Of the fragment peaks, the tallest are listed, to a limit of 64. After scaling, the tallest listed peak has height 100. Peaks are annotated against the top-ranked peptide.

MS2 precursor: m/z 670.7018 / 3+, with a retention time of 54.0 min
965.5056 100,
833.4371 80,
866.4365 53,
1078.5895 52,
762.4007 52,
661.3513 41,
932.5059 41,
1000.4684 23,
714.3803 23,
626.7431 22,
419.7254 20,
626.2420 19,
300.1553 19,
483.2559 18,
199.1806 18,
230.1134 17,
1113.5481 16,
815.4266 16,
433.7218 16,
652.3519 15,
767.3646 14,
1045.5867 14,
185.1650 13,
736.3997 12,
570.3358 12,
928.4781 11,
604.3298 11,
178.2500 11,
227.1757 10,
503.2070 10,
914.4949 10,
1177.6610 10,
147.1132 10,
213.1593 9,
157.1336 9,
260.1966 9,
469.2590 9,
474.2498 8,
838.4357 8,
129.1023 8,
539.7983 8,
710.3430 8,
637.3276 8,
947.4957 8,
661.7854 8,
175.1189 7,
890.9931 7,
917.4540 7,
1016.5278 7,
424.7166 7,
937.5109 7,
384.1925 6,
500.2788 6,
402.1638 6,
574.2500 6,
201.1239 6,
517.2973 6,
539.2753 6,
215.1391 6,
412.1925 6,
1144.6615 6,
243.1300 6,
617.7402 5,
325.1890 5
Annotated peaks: 147.1132 y(1) +K, 260.1966 y(2) +I, 517.2973 y(4) +QE, 604.3298 y(5) +S, 661.3513 y(6) +G, 762.4007 y(7) +T, 833.4371 y(8) +A, 932.5059 y(9) +V, 1045.5867 y(10) +I, 1144.6615 y(11) +V, 890.9931 y(17) 2+, 230.1134 b(2) +TQ, 710.3430 b(6), 767.3646 b(7) +G, 866.4365 b(8) +V, 433.7218 b(8) 2+, 965.5056 b(9) +V, 483.2559 b(9) 2+, 1078.5895 b(10) +I, 539.7983 b(10) 2+, 1177.6610 b(11) +V, 129.1023 y(1)-H2O, 815.4266 y(8)-H2O, 914.4949 y(9)-H2O, 424.7166 b(8)-H2O 2+, 947.4957 b(9)-H2O, 474.2498 b(9)-H2O 2+, 838.4357 a(8), 937.5109 a(9), 185.1650 internal VI-CO, 213.1593 internal VI, 215.1391 internal TL, 402.1638 internal GSQE
Putative peptide: TQTLEHGVVIVATGSQEIK [99%]
Formula: C87H148N24O30; Mass error: +2.1 ppm; Matched intensity: 66%; Cleavages seen: 13 of 18; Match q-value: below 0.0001; Residues the ladder does not order: T1-Q2, T3-H6, Q16-E17

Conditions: Source species: Moorella thermoacetica ATCC 39073. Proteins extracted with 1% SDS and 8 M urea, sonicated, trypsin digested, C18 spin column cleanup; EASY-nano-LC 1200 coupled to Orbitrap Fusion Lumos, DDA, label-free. Experimental condition: strain: ATCC 39073. Digestion enzyme: trypsin. MS2 spectra: HCD, acquired on Orbitrap Fusion Lumos.